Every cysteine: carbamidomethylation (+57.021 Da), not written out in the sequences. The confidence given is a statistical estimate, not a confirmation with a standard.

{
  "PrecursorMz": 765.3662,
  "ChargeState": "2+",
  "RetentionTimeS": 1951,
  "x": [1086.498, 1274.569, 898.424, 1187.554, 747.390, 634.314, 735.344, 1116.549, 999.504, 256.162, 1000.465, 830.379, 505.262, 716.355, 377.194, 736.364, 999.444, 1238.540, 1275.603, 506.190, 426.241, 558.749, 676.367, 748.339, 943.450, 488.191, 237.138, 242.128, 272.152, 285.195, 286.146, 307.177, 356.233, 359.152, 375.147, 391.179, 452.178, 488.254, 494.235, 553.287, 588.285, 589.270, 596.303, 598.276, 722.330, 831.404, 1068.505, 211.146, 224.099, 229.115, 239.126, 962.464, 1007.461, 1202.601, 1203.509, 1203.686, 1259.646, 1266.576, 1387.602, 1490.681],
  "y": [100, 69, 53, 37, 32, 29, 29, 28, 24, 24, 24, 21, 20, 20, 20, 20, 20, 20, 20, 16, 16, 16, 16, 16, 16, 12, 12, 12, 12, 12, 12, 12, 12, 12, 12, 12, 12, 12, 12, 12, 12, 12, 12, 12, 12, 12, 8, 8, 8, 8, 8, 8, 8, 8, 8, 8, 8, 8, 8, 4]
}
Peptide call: AALSTSTYTEQETK
Reliability: 99%
Formula: C64H104N16O27
Calculated mass: 1528.7257 Da
Precursor mass error: -5.1 ppm
Bond coverage: 8 of 13
Species: Oncorhynchus mykiss
Measured neutral mass: 1528.718 Da
Residues whose order the peaks leave open: A1-L3, Q11-K14
Assigned peaks: 1086.50 [y9]; 1274.57 [y11]; 898.42 [y7]; 1187.55 [y10]; 634.31 [y5]; 735.34 [y6]; 256.16 [b3]; 505.26 [y4]; 999.44 [y8]; 426.24 [b5-H2O]; 1068.51 [y9-H2O]; 1007.46 [b10-H2O]

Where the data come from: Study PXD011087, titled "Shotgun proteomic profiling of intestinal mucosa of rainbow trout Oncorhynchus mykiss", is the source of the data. The sample material stems from Oncorhynchus mykiss. Recorded for this sample: material: posterior intestinal mucosa; treatment: mock exposure (sterile tryptic soya broth); time: 3 days post exposure; extract: FASP tryptic digest. Proteins were digested with trypsin. Spectra from TripleTOF 5600.